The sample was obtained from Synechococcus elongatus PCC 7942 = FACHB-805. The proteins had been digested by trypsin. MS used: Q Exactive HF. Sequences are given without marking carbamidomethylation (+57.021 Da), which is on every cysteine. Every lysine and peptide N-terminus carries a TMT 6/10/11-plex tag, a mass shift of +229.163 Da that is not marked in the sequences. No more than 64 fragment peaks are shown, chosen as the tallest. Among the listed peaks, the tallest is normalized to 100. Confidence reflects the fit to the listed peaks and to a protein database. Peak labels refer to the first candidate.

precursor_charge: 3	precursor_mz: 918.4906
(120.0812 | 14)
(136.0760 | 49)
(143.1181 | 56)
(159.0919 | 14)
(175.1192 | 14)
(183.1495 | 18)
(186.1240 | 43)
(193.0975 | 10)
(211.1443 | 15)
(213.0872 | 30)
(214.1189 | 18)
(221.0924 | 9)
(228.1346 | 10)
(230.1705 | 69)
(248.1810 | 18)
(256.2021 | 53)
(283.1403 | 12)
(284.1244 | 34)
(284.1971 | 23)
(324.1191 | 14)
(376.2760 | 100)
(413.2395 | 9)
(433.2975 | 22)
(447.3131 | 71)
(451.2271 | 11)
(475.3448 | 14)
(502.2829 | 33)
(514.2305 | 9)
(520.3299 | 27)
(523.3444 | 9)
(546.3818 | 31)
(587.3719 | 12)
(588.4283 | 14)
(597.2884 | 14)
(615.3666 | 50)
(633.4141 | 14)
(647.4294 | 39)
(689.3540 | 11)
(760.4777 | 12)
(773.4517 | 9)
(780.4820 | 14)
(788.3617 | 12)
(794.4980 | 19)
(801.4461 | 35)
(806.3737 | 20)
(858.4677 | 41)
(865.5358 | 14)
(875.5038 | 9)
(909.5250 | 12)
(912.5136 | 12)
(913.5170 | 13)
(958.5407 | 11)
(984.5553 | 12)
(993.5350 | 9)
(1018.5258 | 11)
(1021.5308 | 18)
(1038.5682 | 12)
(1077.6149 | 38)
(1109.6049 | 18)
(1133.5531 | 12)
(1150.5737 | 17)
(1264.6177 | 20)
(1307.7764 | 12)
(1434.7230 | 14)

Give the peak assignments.
- 120.08: imm. F
- 136.08: imm. Y
- 159.09: imm. W
- 193.10: int GY-28
- 213.09: int PD
- 221.09: int GY
- 228.13: int NL
- 230.17: cleaved tag
- 284.12: int PDA
- 284.20: int LGI
- 376.28: y1
- 413.24: int LGIE
- 447.31: y2
- 502.28: b3
- 546.38: y3
- 587.37: a4
- 615.37: b4
- 647.43: y4
- 773.45: a5
- 794.50: y5
- 801.45: b5
- 858.47: b6
- 865.54: y6
- 993.54: a7
- 1021.53: b7
- 1077.61: y8
- 1133.55: b8-17
- 1150.57: b8
- 1264.62: b9
- 1434.72: b11

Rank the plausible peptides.
SGQLWGYENLGIEPDAFTVAK, 0.99
Apparently also in the isolation window: GTDESSIVDSSLTLVM(ox)DGDLVK/3 at m/z 919.15, with y2 475.34, y3 588.43, y5 760.48, b6 806.37, y6 875.50, b8 1018.53